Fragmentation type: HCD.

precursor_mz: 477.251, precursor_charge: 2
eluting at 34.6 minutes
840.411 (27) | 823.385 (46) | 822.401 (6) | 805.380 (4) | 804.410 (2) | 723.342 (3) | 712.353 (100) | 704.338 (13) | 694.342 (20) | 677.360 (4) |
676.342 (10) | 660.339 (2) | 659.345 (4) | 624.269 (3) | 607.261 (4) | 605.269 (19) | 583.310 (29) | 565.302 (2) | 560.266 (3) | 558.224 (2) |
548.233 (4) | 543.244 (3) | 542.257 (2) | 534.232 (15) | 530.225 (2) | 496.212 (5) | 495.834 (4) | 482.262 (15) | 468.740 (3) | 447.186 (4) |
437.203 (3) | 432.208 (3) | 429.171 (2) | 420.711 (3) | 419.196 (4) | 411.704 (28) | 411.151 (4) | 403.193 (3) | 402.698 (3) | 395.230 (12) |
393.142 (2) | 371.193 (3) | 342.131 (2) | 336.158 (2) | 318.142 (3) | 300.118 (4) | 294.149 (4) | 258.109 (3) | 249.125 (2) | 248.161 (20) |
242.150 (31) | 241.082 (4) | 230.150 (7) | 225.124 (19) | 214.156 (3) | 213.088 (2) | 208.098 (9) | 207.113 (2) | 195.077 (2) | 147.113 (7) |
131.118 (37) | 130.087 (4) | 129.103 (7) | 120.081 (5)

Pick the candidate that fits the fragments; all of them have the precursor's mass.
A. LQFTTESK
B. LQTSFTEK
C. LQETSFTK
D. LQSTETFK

Selected: C, LQETSFTK. How many b and y ions match? 5 for A, 5 for B, 10 for C and 6 for D.

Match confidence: 0.99
Marked peaks:
imm(F): 120.08
y_1-18: 129.10
y_1-17: 130.09
y_1: 147.11
a_2: 214.16
b_2-17: 225.12
y_2-18: 230.15
b_2: 242.15
y_2: 248.16
int(FT): 249.13
int(QE): 258.11
int(TSF): 336.16
b_3: 371.19
y_3: 395.23
y_7-18(2+): 411.70
y_7(2+): 420.71
int(TSFT): 437.20
precursor-17(2+): 468.74
y_4: 482.26
y_5-18: 565.30
y_5: 583.31
y_6-18: 694.34
y_6: 712.35
y_7-18: 822.40
y_7-17: 823.39
y_7: 840.41